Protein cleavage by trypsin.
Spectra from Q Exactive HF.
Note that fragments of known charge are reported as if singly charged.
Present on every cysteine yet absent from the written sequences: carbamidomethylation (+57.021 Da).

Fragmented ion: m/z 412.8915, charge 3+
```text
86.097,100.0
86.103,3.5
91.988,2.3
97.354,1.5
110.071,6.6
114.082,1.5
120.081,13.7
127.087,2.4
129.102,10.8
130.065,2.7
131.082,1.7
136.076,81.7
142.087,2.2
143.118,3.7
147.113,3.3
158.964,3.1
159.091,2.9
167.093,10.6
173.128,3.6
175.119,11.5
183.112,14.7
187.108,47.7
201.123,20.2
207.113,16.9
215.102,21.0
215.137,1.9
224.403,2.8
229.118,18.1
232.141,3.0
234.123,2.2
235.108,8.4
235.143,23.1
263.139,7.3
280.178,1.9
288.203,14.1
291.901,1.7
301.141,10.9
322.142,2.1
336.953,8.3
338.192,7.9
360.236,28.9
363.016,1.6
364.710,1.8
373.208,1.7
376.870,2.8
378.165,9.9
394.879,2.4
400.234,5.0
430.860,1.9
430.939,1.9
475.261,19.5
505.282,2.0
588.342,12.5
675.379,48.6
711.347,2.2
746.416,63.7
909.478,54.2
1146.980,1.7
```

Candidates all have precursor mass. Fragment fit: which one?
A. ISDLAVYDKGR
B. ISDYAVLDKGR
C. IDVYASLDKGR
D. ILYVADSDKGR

C
Matched b and y ions stand at 5 for A, 6 for B, 10 for C and 5 for D.

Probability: 99%
Assignments: imm. L/I at 86.097; imm. Y at 136.076; y1 at 175.119; internal DV-CO at 187.108; a2 at 201.123; internal YA-CO at 207.113; internal DV at 215.102; b2 at 229.118; y2 at 232.141; internal YA at 235.108; internal VY-CO at 235.143; internal VY at 263.139; internal YAS at 322.142; y6^2 at 338.192; y3 at 360.236; y7-H2O^2 at 364.710; internal DVY at 378.165; y4 at 475.261; y5 at 588.342; y6 at 675.379; y7 at 746.416; y8 at 909.478